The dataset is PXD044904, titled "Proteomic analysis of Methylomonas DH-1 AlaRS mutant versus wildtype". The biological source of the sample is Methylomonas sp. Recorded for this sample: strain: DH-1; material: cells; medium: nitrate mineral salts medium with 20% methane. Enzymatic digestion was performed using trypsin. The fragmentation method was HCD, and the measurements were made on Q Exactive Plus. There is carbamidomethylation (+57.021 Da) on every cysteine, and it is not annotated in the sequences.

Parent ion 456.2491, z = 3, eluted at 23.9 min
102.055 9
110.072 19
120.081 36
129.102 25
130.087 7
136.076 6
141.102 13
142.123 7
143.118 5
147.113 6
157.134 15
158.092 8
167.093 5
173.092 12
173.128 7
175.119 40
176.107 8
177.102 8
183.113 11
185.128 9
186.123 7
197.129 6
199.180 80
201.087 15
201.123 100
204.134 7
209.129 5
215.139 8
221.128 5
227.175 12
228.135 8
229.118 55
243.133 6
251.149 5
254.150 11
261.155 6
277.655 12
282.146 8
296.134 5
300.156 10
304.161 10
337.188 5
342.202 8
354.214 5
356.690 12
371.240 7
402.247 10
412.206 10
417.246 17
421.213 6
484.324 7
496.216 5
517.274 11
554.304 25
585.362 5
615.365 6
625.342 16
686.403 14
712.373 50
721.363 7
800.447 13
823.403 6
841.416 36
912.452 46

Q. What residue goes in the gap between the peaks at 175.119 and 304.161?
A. gap=129.042; residue=glutamate (E); residue mass=129.043

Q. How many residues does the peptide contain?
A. 12 residues in total.

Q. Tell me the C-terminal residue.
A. Residue: arginine (R).

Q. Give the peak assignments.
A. 201.123 [internal ID-CO]; 199.180 [a(2)]; 229.118 [internal ID]; 712.373 [y(6)]; 912.452 [y(8)]; 175.119 [y(1)]; 841.416 [y(7)]; 554.304 [y(4)]; 110.072 [imm H]; 417.246 [y(3)]; 625.342 [y(5)]; 157.134 [internal LA-CO]; 201.087 [internal AE]; 277.655 [y(4)^2]; 356.690 [y(6)^2]; 173.092 [internal AE-CO]; 227.175 [b(2)]; 300.156 [internal DLA]; 304.161 [y(2)]; 412.206 [y(7)-H2O^2]; 185.128 [internal LA]; 102.055 [imm E]; 215.139 [internal IE-CO]; 158.092 [y(1)-NH3]; 342.202 [b(3)]; 421.213 [y(7)^2]; 823.403 [y(7)-H2O]; 243.133 [internal IE]; 296.134 [internal SAH]; 251.149 [internal HI]; 209.129 [y(3)^2]

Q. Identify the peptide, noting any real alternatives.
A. {"LIDLAESAHIER": 0.99}

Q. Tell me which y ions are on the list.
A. y1, y2, y3, y4, y5, y6, y7 and y8.

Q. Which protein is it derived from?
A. Acetolactate synthase small subunit (A1332_05395, A0A177LRU5, Methylomonas methanica), residues 73 to 84 (shared; other genes: 3).